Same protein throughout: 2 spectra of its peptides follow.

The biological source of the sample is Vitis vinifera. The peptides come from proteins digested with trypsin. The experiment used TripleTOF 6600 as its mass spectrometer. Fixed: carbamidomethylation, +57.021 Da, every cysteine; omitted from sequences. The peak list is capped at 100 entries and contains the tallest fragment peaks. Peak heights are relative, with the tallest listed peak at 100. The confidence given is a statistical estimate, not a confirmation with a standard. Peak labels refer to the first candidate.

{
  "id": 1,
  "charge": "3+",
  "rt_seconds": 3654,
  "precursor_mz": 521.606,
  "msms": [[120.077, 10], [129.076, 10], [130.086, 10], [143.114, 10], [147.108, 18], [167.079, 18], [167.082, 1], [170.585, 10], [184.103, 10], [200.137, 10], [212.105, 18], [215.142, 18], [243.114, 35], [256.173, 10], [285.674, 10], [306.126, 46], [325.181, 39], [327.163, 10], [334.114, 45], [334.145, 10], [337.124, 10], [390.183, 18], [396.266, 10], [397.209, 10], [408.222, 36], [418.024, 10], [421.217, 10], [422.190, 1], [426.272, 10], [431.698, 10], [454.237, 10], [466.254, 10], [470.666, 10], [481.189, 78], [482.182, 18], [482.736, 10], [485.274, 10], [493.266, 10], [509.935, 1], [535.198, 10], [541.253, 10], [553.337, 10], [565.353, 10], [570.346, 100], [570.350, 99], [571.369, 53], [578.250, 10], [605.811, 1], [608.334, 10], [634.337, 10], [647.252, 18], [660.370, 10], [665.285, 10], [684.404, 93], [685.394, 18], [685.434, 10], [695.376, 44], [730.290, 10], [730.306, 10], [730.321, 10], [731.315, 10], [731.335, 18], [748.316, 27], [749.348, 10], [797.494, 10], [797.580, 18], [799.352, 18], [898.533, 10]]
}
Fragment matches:
130.086: y1-NH3
147.108: y1
212.105: NP internal
215.142: TL internal
285.674: y5^2
306.126: a2
325.181: LNP internal
334.114: b2
481.189: b3
553.337: y5-NH3
570.350: y5
578.250: b4
647.252: b5-H2O
665.285: b5
684.404: y6
695.376: y12^2
748.316: b6-H2O
797.494: y7
898.533: y8
Candidate sequences:
  (+26)-FCFPSTLNPNLVK (90%)

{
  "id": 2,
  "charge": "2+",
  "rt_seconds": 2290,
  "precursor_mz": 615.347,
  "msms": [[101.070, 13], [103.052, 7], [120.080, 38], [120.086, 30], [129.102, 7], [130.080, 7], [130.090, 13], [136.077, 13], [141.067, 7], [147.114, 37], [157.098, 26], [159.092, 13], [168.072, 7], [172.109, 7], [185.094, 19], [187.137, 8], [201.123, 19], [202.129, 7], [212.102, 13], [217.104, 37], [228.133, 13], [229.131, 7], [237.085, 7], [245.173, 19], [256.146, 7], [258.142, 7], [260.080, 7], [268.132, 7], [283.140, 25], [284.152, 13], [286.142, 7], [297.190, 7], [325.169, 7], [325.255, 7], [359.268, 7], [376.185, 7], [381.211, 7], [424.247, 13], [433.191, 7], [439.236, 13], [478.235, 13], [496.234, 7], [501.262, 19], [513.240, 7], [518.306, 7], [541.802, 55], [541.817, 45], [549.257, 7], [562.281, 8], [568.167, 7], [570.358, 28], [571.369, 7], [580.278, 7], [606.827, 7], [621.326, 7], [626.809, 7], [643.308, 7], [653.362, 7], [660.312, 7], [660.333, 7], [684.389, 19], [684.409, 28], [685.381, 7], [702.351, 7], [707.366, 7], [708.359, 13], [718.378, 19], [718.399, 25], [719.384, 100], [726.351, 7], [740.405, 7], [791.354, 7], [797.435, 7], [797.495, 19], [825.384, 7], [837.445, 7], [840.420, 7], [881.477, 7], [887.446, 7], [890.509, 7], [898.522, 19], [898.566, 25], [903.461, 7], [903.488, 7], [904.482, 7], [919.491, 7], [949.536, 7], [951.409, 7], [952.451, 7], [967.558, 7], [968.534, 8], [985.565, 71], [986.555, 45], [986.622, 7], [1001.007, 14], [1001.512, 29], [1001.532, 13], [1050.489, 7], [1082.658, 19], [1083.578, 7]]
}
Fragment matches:
120.080: F immonium
129.102: y1-H2O
130.090: y1-NH3
147.114: y1
268.132: PST-H2O internal
286.142: PST internal
359.268: y3
433.191: b4
439.236: LNPN internal
541.817: y10^2
570.358: y5
571.369: y5 M+1
606.827: precursor-NH3^2
643.308: b6-NH3
660.333: b6
684.409: y6
797.495: y7
881.477: y8-NH3
898.522: y8
967.558: y9-H2O
968.534: y9-NH3
985.565: y9
986.555: y9 M+1
1082.658: y10
1083.578: b10
Candidate sequences:
  FPSTLNPNLVK (99%)

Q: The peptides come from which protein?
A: Cucumisin (VIT_13s0019g02490, F6HNS9).

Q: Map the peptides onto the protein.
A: FCFPSTLNPNLVK (384-396), FPSTLNPNLVK (386-396).

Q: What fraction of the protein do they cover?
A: 1% of the sequence (13 out of 1485 residues).